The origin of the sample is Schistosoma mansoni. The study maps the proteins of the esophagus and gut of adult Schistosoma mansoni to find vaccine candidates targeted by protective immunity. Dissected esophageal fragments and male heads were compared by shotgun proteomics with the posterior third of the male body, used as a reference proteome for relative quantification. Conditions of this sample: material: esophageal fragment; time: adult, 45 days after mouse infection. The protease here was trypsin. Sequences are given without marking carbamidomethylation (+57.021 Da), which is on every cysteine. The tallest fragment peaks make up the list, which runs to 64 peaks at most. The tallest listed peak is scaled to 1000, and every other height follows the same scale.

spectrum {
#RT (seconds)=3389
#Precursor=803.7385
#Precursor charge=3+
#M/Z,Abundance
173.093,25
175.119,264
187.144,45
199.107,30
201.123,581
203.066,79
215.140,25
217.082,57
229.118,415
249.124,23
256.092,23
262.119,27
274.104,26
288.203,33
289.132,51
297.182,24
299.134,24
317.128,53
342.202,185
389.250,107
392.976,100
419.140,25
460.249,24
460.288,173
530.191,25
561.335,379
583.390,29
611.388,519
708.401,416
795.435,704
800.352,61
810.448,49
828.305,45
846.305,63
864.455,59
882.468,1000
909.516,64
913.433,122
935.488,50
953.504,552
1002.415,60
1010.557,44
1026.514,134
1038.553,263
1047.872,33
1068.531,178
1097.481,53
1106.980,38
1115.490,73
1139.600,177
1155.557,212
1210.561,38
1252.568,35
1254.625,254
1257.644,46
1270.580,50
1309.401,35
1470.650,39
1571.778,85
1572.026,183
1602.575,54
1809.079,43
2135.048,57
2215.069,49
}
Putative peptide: DLLLRPSNETDSDASSFTATIR
How sure: near certain
Other candidates: none close
Modified residues: none | Monoisotopic mass: 2408.1819 Da | Mass error: +4.9 ppm | Intensity explained: 80% | Measured neutral mass: 2408.194 Da
Explained peaks:
ion	m/z
y_1	175.119
y_2	288.203
y_3	389.250
y_4	460.288
y_5	561.335
y_6	708.401
y_7	795.435
y_8	882.468
y_9	953.504
y_10	1068.531
y_11	1155.557
y_12	1270.580
b_2	229.118
b_3	342.202
b_5	611.388
b_8	909.516
b_9	1038.553
b_10	1139.600
b_11	1254.625
y_8-H2O	864.455
y_9-H2O	935.488
a_2	201.123
a_5	583.390
a_9	1010.557
int(TA)	173.093
int(TI-CO)	187.144
int(DS)	203.066
int(TI)	215.140
int(TD)	217.082
int(FT)	249.124
int(SDA-H2O)	256.092
int(SDA)	274.104
int(PSN)	299.134
int(TDSD)	419.140